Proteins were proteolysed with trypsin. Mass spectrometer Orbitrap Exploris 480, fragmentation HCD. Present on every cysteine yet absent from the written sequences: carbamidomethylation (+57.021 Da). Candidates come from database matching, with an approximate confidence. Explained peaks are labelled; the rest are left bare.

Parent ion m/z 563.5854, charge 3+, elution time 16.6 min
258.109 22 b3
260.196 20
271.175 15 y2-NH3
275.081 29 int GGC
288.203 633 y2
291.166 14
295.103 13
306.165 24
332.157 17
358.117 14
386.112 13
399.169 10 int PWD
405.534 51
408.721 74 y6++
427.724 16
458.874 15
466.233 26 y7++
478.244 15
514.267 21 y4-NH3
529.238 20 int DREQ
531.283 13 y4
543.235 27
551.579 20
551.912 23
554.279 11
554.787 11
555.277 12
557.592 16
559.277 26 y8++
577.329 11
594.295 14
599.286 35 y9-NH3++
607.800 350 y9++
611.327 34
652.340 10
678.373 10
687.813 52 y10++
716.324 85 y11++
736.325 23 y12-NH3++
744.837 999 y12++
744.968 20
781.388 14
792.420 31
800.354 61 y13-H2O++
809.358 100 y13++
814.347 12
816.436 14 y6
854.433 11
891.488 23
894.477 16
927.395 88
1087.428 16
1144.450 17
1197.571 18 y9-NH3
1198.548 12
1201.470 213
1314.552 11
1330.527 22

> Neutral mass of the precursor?
1687.734 Da [(m/z − 1.00728) × 3].

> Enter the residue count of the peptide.
The peptide has 14 residues.

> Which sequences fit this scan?
AEGGCPWDREQDLR
Assignment confidence: almost certain

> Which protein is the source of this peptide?
Nucleoside triphosphate pyrophosphohydrolase (MXAN_4741, Q1D370), residues 24 to 37.

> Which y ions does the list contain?
y2, y4, y6, y7, y8, y9, y10, y11, y12 and y13.

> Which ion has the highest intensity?
You are looking at y12++ at m/z 744.837, which corresponds to the last 12 residues (GGCPWDREQDLR), charge 2+.